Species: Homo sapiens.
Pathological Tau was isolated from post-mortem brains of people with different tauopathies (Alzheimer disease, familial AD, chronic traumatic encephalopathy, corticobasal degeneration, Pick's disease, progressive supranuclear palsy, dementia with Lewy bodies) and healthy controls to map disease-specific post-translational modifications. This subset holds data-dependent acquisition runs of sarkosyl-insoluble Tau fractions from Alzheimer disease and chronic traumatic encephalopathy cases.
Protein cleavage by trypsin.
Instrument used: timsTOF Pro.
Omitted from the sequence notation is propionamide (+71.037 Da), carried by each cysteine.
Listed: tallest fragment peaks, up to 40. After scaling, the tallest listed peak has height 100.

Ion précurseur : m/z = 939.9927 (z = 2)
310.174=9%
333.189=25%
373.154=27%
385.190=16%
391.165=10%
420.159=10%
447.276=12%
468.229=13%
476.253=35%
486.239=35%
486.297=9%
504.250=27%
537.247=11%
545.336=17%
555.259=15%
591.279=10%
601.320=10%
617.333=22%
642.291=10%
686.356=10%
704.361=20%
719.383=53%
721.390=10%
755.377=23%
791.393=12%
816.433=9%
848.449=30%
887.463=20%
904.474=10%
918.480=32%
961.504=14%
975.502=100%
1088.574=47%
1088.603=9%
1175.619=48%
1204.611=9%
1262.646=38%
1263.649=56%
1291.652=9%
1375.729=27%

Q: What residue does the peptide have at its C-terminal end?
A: R = arginine.

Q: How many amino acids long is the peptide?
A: The peptide has 18 residues.

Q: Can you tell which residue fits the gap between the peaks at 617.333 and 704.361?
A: Taking the difference yields 87.028, in agreement with serine (S), residue mass 87.032.

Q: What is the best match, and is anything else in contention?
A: GMTTLLSSLGAQCVIASR
How sure: 99%
Could also be: none in contention

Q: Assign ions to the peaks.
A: 333.189 [y3]; 545.336 [y5]; 719.383 [y6]; 918.480 [y8]; 975.502 [y9]; 1088.574 [y10]; 1175.619 [y11]; 1262.646 [y12]; 1375.729 [y13]; 391.165 [b4]; 504.250 [b5]; 617.333 [b6]; 704.361 [b7]; 791.393 [b8]; 904.474 [b9]; 961.504 [b10]; 373.154 [b4-18]; 486.239 [b5-18]; 686.356 [b7-18]; 476.253 [a5]; 1263.649 [y12 M+1]

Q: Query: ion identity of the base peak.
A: At m/z 975.502: y9, corresponding to the last 9 residues (GAQCVIASR), charge 1+.

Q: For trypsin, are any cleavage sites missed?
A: None present.